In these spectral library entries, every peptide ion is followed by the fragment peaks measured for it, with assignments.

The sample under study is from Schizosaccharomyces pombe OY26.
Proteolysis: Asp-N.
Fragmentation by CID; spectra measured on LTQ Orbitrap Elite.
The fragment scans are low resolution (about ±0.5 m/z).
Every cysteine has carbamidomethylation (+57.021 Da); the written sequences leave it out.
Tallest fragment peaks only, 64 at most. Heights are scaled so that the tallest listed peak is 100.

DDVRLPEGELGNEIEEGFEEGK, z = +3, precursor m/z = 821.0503
462.15 12.67 [y4]
599.27 15.56 [b5]
609.33 11.93 [y5]
648.89 13.62
659.30 11.52
666.29 41.82 [y6]
667.39 19.01 [y6 13C]
704.43 14.50
706.55 11.69
711.84 12.65
713.03 100.00 [b13^2]
726.02 13.28 [y13^2]
730.16 11.95
738.95 26.39
746.98 25.56
749.45 15.48
752.28 14.97
755.34 36.33
760.47 28.59 [b14-H2O^2]
761.35 13.87
769.07 14.22
769.76 50.49 [b14^2]
777.36 15.84 [y7-H2O]
782.68 27.29
784.51 11.63
787.16 17.81
787.89 22.06
788.69 23.86
790.27 13.22 [y14^2]
795.30 30.71 [y7]
826.27 11.85
852.07 15.11
855.27 11.77
869.02 17.74
874.93 58.50
889.83 21.47
897.04 22.17
898.06 13.15
898.74 49.68 [b16^2]
902.54 16.06
906.37 19.60 [y8-H2O]
907.70 12.35
909.20 13.22
924.41 84.91 [y8]
925.38 31.05 [y8 13C]
926.68 31.35 [b17^2]
932.00 31.01 [y17^2]
937.38 12.12
938.63 22.68
942.34 13.07
969.09 12.19
978.60 34.20
992.76 11.82
1000.91 43.90 [b18^2]
1011.45 24.52 [b9]
1012.79 28.34
1027.72 16.20
1037.46 42.70 [y9]
1038.52 19.56 [y9 13C]
1055.82 17.53
1065.15 27.73 [b19^2]
1066.62 12.30 [y19^2]
1124.50 19.64 [b10]
1129.90 43.19 [b20^2]
Estimated probability: 99%

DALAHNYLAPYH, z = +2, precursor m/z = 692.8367
319.10 9.94 [y2]
416.20 68.02 [y3]
417.21 8.64 [y3 13C]
487.25 30.69 [y4]
507.70 18.95 [y8^2]
508.31 11.18 [b5]
543.31 9.53 [y9^2]
591.42 7.94
599.63 20.48
600.45 18.65
622.32 17.47 [b6]
623.39 9.21 [b6 13C]
635.37 26.51 [y11^2]
641.61 9.61
644.76 11.92
648.07 10.95
652.76 10.43
653.95 23.84
655.55 7.80
657.38 9.58
662.17 14.28
663.39 11.41
730.61 10.86
750.85 10.98
752.95 7.49
757.32 7.72 [a7]
763.41 24.18 [y6]
764.40 8.76 [y6 13C]
765.77 8.90
767.17 12.32
769.74 9.92
774.19 35.47
775.70 7.70
777.49 8.08
781.72 9.69
782.90 11.70
785.39 23.16 [b7]
786.43 8.12 [b7 13C]
793.55 8.01
797.86 12.15
799.82 8.80
805.40 9.45
808.01 8.27
812.39 11.24
815.51 8.98
824.11 7.52
830.13 8.39
831.50 41.87
857.08 8.03
876.00 12.79
877.39 25.56 [y7]
878.42 11.27 [y7 13C]
881.43 8.41 [b8-NH3]
895.66 19.10
898.43 41.85 [b8]
899.41 9.12 [b8 13C]
952.45 9.25 [b9-NH3]
969.42 100.00 [b9]
970.51 35.25 [b9 13C]
1014.41 21.83 [y8]
1015.42 9.97 [y8 13C]
1085.43 10.52 [y9]
1229.60 30.05 [b11]
1230.59 11.57 [b11 13C]
Estimated probability: 99%

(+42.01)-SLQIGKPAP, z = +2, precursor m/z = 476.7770
141.00 6.14
169.03 17.83 [y2-H2O]
215.20 5.13 [a2]
225.10 28.88 [b2-H2O]
234.99 5.44
242.12 39.70
243.07 18.47
252.95 5.22
260.26 6.13
275.08 16.98
284.15 78.61 [y3]
303.06 9.56
325.21 6.09
335.18 11.78 [b6^2]
337.19 28.81
346.76 16.87
353.21 20.29 [b3-H2O]
354.21 29.74 [b3-NH3]
355.00 4.99
355.90 19.20 [y7^2]
359.94 5.50
363.09 4.96
365.04 17.88
371.20 78.08 [b3]
383.73 26.27 [b7^2]
403.77 5.01
404.99 8.04
412.32 60.30 [y4]
415.07 7.50
419.24 19.76 [b8^2]
425.07 16.85
429.49 6.71
430.32 7.40
431.23 5.85
433.09 10.35
434.57 7.51
435.68 11.07
438.24 4.83
439.03 18.32
440.27 7.18
441.11 11.99
445.04 7.93
447.01 6.02
448.25 6.58
449.11 6.06
450.09 5.65
484.29 47.49 [b4]
505.54 5.51
541.34 31.25 [b5]
551.55 6.85
557.37 8.54
560.41 10.72
582.37 70.85 [y6]
614.46 13.44
615.13 25.22
631.11 6.62
640.14 8.11
650.46 28.44
651.46 10.29
664.48 8.80
669.42 29.81 [b6]
710.46 9.12 [y7]
837.51 100.00 [b8]
838.64 5.77 [b8 13C]
Estimated probability: 99%

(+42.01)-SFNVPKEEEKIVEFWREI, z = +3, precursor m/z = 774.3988
258.94 3.92
262.08 10.20
373.13 3.65 [b3-H2O]
391.14 11.22 [b3]
490.24 8.28 [b4]
603.31 9.12 [y4]
604.34 3.75 [y4 13C]
611.27 4.92
613.27 6.81
663.52 10.48 [b11-H2O^2]
672.45 7.88 [b11^2]
675.18 4.15
712.74 3.47
721.73 5.53
724.69 4.59
731.35 20.91
737.05 3.82
741.35 28.93
742.34 6.79
750.37 16.97 [y5]
751.52 4.74 [y5 13C]
804.49 4.90
806.07 3.41
810.10 3.63
819.43 6.08
826.04 5.97
833.74 7.15
834.72 4.56
836.55 9.07
838.34 5.99
840.42 3.69
851.13 6.29
852.73 4.28
854.60 32.32
855.71 6.31
858.24 3.41
861.06 5.90
871.39 3.67
879.43 29.66 [y6]
880.36 17.72 [y6 13C]
881.61 5.18
882.64 3.89
886.62 3.92
888.68 3.56
897.22 4.35
907.67 6.70
916.05 4.02
917.00 100.00
928.68 5.44
953.45 12.94 [b15^2]
954.65 8.83
966.12 4.50 [y15^2]
966.75 5.11
978.50 36.74 [y7]
979.52 21.44 [y7 13C]
980.54 7.86
1014.15 3.47
1023.02 4.19 [y16^2]
1023.75 4.80
1082.56 3.99
1091.54 9.70 [y8]
1092.52 7.02 [y8 13C]
1230.65 7.60 [b10]
1231.60 4.32 [b10 13C]
Estimated probability: 99%

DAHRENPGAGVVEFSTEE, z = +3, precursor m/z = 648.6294
259.09 7.42 [y2-H2O]
411.16 3.85
429.16 6.48
465.23 6.68 [y4]
474.84 13.02 [b9^2]
494.24 16.00 [b10-H2O^2 or b14^3]
503.27 10.61 [b10^2]
523.16 7.03
538.74 6.67
544.77 42.77
551.29 4.00
552.83 26.29 [b11^2]
553.54 10.77
574.88 6.19
586.60 3.99
587.43 6.17
588.18 27.44
593.77 39.53
602.28 27.61 [b12^2]
603.13 14.73
607.12 4.80
608.06 4.86
609.27 6.64 [b5]
610.46 4.75
612.12 4.66 [y5]
612.99 37.08
618.15 8.53
619.27 88.18
621.48 10.71
622.58 3.70
652.03 3.69
656.56 4.79
666.48 4.70
667.13 64.31 [b13^2]
668.51 5.19
695.21 3.81
704.43 3.67
711.50 4.90
714.40 4.15
717.11 7.37
720.44 7.31
723.36 4.95
726.52 7.73
732.86 12.61
740.12 15.16 [b14^2]
740.94 55.71
764.35 4.07
775.02 20.70 [b15-H2O^2]
783.88 26.98 [b15^2]
784.69 20.94
785.78 4.04
813.82 4.76
816.27 17.40
817.05 3.76
825.35 41.87 [b16-H2O^2]
825.97 21.12
826.97 5.40
834.69 34.25 [b16^2]
840.23 8.81 [y7]
841.34 4.56 [y7 13C]
890.14 12.34 [b17-H2O^2]
899.10 100.00 [b17^2]
899.94 21.09
1104.23 3.97
Estimated probability: 99%

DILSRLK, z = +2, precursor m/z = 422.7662
141.03 2.89
147.15 2.36 [y1]
156.05 4.48
183.06 4.68
184.21 1.93
187.06 3.92
199.39 2.78
201.07 78.47 [a2]
202.01 9.28
227.25 2.15
229.10 20.21 [b2]
230.06 2.84
235.08 6.64
236.06 1.49
260.32 1.38
263.02 2.65
288.27 2.04
297.10 1.65
299.77 2.61
308.09 3.22
308.86 30.79 [y5^2]
342.21 3.01 [b3]
343.22 1.60
351.61 2.01
356.31 3.31
357.17 2.52
361.09 2.08
365.42 31.20 [y6^2]
370.11 1.36
375.26 4.20
376.28 2.19
377.11 1.81
379.07 1.30
383.36 1.87
384.59 7.16
387.09 2.04
391.50 1.54
392.43 1.29
394.10 1.82
443.97 1.46
470.15 14.00
476.16 54.98
482.35 2.63
485.39 6.14 [y4-H2O]
486.37 4.08
488.32 4.20
489.56 1.78
494.47 4.02
500.51 2.30
501.70 1.84
503.38 61.91 [y4]
504.34 17.05 [y4 13C]
526.60 35.89
527.65 2.17
585.39 4.03 [b5]
586.50 2.83
598.48 5.59 [y5-H2O]
599.46 4.45
616.49 100.00 [y5]
617.48 28.71 [y5 13C]
670.45 1.50
698.48 6.95 [b6]
699.57 2.08 [b6 13C]
716.40 3.00
Estimated probability: 85%
Alternative assignments: DLLKSIR (confidence 10%)